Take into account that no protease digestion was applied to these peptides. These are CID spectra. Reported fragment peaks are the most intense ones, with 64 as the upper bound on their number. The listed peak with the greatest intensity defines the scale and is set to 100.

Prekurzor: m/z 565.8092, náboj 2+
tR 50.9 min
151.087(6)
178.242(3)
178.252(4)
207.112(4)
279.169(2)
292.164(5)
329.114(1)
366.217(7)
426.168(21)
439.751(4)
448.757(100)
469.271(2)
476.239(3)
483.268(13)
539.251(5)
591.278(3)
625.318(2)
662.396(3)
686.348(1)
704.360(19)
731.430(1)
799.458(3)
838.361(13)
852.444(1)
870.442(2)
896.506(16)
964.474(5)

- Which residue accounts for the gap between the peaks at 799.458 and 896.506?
  The gap comes to 97.048. The residue that fits is proline (P), residue mass 97.053.

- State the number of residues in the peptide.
  Residues: 9.

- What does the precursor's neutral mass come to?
  In daltons, 1129.604, from (m/z − 1.00728) × 2.

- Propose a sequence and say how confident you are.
  AYPHRLNLF
How sure: very strong

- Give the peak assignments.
  a(2): 207.112
y(2): 279.169
y(7)++: 448.757
b(8)++: 483.268
b(5): 625.318
y(5): 662.396
internal PHRLNL: 731.430
y(6): 799.458
b(7): 852.444
y(7): 896.506
Probable second peptide in the scan: KYPSDLPYM[+15.9949] (2+, m/z 565.27): b(2) 292.164, y(2) 329.114, y(3) 426.168, y(4) 539.251, b(5) 591.278, b(6) 704.360, y(7) 838.361, b(8) 964.474